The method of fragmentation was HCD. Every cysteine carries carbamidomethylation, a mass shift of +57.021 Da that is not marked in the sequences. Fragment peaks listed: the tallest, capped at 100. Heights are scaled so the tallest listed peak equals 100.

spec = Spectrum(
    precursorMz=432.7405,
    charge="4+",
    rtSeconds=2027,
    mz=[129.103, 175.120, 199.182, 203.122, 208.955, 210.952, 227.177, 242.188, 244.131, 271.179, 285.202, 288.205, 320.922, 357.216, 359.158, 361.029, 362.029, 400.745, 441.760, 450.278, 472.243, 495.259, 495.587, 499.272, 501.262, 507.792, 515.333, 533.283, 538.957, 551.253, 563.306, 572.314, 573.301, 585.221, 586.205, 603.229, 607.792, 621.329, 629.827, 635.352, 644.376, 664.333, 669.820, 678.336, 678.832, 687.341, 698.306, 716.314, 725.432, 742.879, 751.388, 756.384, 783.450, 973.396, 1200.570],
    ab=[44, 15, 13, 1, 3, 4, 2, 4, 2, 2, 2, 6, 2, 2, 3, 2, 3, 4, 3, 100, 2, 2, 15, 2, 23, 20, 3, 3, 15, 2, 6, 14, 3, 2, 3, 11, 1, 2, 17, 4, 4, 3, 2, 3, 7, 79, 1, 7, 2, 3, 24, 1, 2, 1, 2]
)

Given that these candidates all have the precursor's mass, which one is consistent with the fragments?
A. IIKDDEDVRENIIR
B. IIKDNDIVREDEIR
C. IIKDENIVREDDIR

IIKDDEDVRENIIR, option A. b and y ion matches: 15 for A, 8 for B and 8 for C.

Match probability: 0.99
Peak identities:
| m/z | ion |
|---|---|
| 175.120 | y1 |
| 288.205 | y2 |
| 515.333 | y4 |
| 644.376 | y5 |
| 400.745 | y6++ |
| 450.278 | y7++ |
| 507.792 | y8++ |
| 572.314 | y9++ |
| 629.827 | y10++ |
| 687.341 | y11++ |
| 751.388 | y12++ |
| 501.262 | y12+++ |
| 538.957 | y13+++ |
| 227.177 | b2 |
| 664.333 | b11++ |
| 271.179 | y2-NH3 |
| 783.450 | y6-NH3 |
| 441.760 | y7-NH3++ |
| 563.306 | y9-H2O++ |
| 678.336 | y11-H2O++ |
| 678.832 | y11-NH3++ |
| 742.879 | y12-NH3++ |
| 199.182 | a2 |
| 242.188 | int IK |
| 244.131 | int KD |
| 357.216 | int IKD |
| 359.158 | int KDD |
| 472.243 | int IKDD |